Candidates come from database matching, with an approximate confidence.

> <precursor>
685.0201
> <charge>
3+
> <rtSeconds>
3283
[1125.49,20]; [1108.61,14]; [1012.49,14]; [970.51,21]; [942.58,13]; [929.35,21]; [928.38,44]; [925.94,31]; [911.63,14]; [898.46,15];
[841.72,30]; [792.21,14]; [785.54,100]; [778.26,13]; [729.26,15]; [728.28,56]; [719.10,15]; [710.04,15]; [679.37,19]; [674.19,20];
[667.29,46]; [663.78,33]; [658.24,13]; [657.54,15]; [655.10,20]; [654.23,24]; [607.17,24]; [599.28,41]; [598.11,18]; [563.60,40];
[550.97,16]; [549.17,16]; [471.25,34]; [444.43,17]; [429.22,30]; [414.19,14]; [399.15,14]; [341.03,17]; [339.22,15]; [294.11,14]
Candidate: GSIFNLGSHVLSLEQGNM(+15.99)K(+6.02) (prob. 0.90)
PTMs: oxidation on M18 and a heavy SILAC label on K19; Explained intensity: 42%; Cleavages seen: 8 of 18; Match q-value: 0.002; Protein's organism: Mus musculus; Observed mass: 2052.038 Da
Assignments:
y3 414.19
y4 471.25
b11++ 563.60
y5 599.28
b12++ 607.17
b13++ 663.78
precursor-H2O+++ 679.37
y6 728.28
y6 isotope 729.26
b15++ 792.21
y16++ 898.46
y8 928.38
y8 isotope 929.35
b10 1012.49
b11 1125.49

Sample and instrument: The analysed material came from Mus musculus. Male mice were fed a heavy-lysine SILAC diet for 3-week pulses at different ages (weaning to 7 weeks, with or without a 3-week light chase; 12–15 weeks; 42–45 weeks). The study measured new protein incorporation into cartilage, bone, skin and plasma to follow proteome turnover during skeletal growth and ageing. Sample conditions: treatment: pulsed SILAC heavy lysine diet. Protease used: trypsin. The peptide ions were fragmented by CID. The fragment scans are low resolution (about ±0.5 m/z).